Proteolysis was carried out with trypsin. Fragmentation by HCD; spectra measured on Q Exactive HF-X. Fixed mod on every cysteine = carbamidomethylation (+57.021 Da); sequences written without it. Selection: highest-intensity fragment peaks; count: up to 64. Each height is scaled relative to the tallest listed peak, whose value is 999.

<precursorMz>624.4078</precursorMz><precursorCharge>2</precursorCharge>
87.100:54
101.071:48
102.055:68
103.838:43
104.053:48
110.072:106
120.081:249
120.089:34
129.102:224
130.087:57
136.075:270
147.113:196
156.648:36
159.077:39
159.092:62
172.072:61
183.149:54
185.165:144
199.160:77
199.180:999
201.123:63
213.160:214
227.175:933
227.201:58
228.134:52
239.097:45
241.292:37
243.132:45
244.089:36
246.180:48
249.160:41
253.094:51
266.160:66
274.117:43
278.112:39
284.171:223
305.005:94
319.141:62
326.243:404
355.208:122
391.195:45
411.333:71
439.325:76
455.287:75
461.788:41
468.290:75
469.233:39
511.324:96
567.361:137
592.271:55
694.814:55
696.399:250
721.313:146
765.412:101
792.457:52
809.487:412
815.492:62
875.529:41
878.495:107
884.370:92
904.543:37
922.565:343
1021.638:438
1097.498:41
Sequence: LIVLLEVLAHK
Estimated probability: 0.99
Molecular formula: C60H106N14O14 | Error: -0.2 ppm | Matched intensity: 70% | Cleavages seen: 9 of 10 | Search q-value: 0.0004 | Residues whose order the peaks leave open: none
Fragment matches:
mz,ion
199.180,a_2
227.175,b_2
1021.638,y_9
809.487,y_7
326.243,b_3
922.565,y_8
696.399,y_6
129.102,y_1-H2O
284.171,y_2
213.160,int. IV
147.113,y_1
185.165,int. IV-CO
567.361,y_5
355.208,y_3
110.072,immonium H
511.324,y_9++
439.325,b_4
455.287,int. VLLE
468.290,y_4
411.333,a_4
102.055,immonium E
266.160,y_2-H2O
130.087,y_1-NH3
792.457,y_7-NH3
243.132,int. LE
461.788,y_8++